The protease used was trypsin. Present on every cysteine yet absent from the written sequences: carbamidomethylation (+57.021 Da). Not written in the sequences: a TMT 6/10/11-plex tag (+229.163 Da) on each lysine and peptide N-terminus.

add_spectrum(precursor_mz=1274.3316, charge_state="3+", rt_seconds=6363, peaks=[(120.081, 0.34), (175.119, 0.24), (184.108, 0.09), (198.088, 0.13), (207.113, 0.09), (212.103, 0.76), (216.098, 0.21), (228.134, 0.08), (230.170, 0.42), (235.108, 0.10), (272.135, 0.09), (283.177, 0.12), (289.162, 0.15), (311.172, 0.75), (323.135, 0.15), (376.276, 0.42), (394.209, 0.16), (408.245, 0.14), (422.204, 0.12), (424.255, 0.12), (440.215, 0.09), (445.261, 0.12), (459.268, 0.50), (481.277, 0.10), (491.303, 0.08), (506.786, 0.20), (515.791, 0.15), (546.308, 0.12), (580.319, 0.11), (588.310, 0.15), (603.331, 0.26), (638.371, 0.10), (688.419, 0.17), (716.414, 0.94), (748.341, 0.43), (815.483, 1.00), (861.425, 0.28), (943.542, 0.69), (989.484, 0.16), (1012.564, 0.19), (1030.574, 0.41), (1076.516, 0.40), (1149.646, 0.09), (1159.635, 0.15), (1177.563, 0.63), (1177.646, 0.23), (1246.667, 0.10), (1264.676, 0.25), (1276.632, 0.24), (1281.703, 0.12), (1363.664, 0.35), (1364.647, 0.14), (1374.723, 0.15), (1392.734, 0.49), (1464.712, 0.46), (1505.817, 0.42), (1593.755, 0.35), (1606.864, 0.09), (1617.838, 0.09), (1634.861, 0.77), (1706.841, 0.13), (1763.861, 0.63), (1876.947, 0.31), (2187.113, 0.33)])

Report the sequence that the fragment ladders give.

The precursor's neutral mass is 3819.973 Da, given m/z 1274.3316 and charge 3+.

y series | from C-terminus | start H2O + H+ (19.018):
y1 175.119: +156.101 = R
y2 289.162: +114.043 = N
y4 459.268: +170.106 = a gap consistent with A + V, or G + L/I
y5 588.310: +129.042 = E
y6 748.341: +160.031 = C(+57.02)
y7 861.425: +113.084 = L/I
y8 989.484: +128.059 = Q
y9 1076.516: +87.032 = S
y10 1177.563: +101.047 = T
y11 1276.632: +99.069 = V
y12 1363.664: +87.032 = S
y13 1464.712: +101.048 = T
y14 1593.755: +129.043 = E
y15 1706.841: +113.086 = L/I
y16 1763.861: +57.020 = G
y17 1876.947: +113.086 = L/I
y(n) 2187.113: +310.166 = a gap that this step does not resolve
From: last y ion; to: whole peptide (MH+); difference: 1633.87 = a gap that this step does not resolve

Reading from the N-terminal end, the b series starts at a proton (1.007):
b2 445.261: +444.254 = a gap consistent with N + T, or Q + S, after taking off the terminal +229.16
b3 546.308: +101.047 = T
b4 603.331: +57.023 = G
b5 716.414: +113.083 = L/I
b6 815.483: +99.069 = V
b7 943.542: +128.059 = Q
b8 1030.574: +87.032 = S
b9 1177.646: +147.072 = F
b10 1264.676: +87.030 = S
b11 1392.734: +128.058 = Q
b12 1505.817: +113.083 = L/I
b13 1634.861: +129.044 = E

Combined: <gap 444.254>TGLVQSFSQLE<gap 310.166>LGLETSVTSQLCE<gap 170.106>NR. These steps give only the mass of each gap. I and L are not distinguished.

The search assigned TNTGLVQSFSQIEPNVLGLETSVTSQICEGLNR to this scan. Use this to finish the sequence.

444.254 = (tmt)-TN (calculated 444.254)
310.166 = PNV (calculated 310.164)
170.106 = GL (calculated 170.106)
The peptide's calculated mass is 3819.952 Da.

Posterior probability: 99%
Fragment annotation:
| m/z | ion |
|---|---|
| 120.081 | imm(F) |
| 175.119 | y1 |
| 184.108 | int(PN-CO) |
| 198.088 | int(NT-H2O) |
| 207.113 | int(SF-CO) |
| 212.103 | int(PN) |
| 216.098 | int(NT) |
| 228.134 | int(VQ) |
| 230.170 | whole tag |
| 235.108 | int(SF) |
| 272.135 | y2-NH3 |
| 289.162 | y2 |
| 311.172 | int(PNV) |
| 424.255 | int(PNVL) |
| 440.215 | int(EPNV) |
| 445.261 | b2 |
| 459.268 | y4 |
| 481.277 | int(PNVLG) |
| 546.308 | b3 |
| 588.310 | y5 |
| 603.331 | b4 |
| 688.419 | a5 |
| 716.414 | b5 |
| 748.341 | y6 |
| 815.483 | b6 |
| 861.425 | y7 |
| 943.542 | b7 |
| 989.484 | y8 |
| 1012.564 | b8-H2O |
| 1030.574 | b8 |
| 1076.516 | y9 |
| 1149.646 | a9 |
| 1159.635 | b9-H2O |
| 1177.563 | y10 |
| 1177.646 | b9 |
| 1246.667 | b10-H2O |
| 1264.676 | b10 |
| 1276.632 | y11 |
| 1363.664 | y12 |
| 1374.723 | b11-H2O |
| 1392.734 | b11 |
| 1464.712 | y13 |
| 1505.817 | b12 |
| 1593.755 | y14 |
| 1606.864 | a13 |
| 1617.838 | b13-NH3 |
| 1634.861 | b13 |
| 1706.841 | y15 |
| 1763.861 | y16 |
| 1876.947 | y17 |
| 2187.113 | y20 |